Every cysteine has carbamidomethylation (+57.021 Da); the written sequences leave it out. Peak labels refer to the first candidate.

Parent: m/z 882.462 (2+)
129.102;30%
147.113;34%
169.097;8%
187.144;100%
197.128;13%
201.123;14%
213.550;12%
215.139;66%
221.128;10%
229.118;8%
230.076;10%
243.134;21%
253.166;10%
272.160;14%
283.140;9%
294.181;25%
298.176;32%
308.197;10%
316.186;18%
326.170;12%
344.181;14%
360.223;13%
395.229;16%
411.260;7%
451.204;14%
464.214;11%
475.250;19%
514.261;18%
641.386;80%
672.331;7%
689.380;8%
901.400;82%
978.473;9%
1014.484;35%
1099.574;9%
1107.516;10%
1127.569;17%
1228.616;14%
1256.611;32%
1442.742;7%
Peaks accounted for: 147.113 -> y1+ +K, 294.181 -> y2+ +F, 395.229 -> y3+ +T, 514.261 -> b4+, 672.331 -> b6+ +SA, 901.400 -> b8+ +ND, 451.204 -> b8++, 1014.484 -> b9+ +L, 1127.569 -> b10+ +L, 1256.611 -> b11+ +E, 129.102 -> y1-H2O+, 253.166 -> b2-NH3+, 1099.574 -> a10+, 1228.616 -> a11+, 326.170 -> int ELT-H2O, 344.181 -> int ELT
Candidate sequences:
- IREDSANDLLELTFK (0.99)
Mods: none | Theoretical neutral mass: 1762.9101 Da | Explained intensity: 42% | Bonds covered: 9 of 14 | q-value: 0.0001 | Source protein: [NU+] prion formation protein 1 (NEW1, Q08972) | Organism: Saccharomyces cerevisiae | Measured neutral mass: 1762.909 Da | Order not shown by the fragments: I1-D4, S5-A6, N7-D8

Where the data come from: Species: Saccharomyces cerevisiae. Experimental condition: medium: YPD. Cleavage enzyme: trypsin. Instrument of acquisition: Q Exactive HF.